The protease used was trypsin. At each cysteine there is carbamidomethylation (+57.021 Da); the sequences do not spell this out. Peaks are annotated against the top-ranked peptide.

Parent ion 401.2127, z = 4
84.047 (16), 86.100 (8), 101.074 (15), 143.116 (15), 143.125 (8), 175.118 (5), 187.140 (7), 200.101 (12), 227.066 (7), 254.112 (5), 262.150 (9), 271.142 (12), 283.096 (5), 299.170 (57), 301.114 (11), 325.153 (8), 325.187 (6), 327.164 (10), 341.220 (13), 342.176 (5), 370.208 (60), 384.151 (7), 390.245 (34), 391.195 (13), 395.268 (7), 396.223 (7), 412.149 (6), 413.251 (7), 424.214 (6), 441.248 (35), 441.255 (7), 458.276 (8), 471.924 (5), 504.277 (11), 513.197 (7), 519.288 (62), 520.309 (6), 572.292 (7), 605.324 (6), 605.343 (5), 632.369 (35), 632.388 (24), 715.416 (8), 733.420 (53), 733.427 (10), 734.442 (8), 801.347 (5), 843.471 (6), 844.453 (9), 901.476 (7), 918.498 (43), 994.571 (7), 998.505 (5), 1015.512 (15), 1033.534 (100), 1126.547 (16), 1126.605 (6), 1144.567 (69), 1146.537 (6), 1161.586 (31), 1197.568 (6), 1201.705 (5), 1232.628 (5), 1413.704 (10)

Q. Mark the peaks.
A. a(2) = 143.116; internal QA = 200.101; internal QAA = 271.142; b(3) = 299.170; internal QDG = 301.114; b(4) = 370.208; y(3) = 390.245; a(5) = 413.251; b(5)-NH3 = 424.214; b(5) = 441.248; y(4) = 519.288; y(10)-H2O++ = 572.292; y(5) = 632.369; y(6)-H2O = 715.416; y(6) = 733.420; y(7)-H2O = 843.471; y(7)-NH3 = 844.453; y(8)-NH3 = 901.476; y(8) = 918.498; y(9)-H2O = 1015.512; y(9) = 1033.534; y(10)-NH3 = 1144.567; y(10) = 1161.586; y(11) = 1232.628; y(13)-H2O = 1413.704

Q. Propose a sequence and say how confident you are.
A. AVQAAQDGQTLESRK
Est. probability: 0.99

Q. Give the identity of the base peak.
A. m/z: 1033.534 | Ion: y(9) | Description: the last 9 residues (DGQTLESRK), charge 1+

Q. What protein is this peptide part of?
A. Flagellin (F7218_01790, A0A7K1NYV2, Helicobacter pylori), residues 96 to 110.

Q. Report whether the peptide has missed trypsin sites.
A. 1 (after R14).

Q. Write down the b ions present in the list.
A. b3, b4 and b5.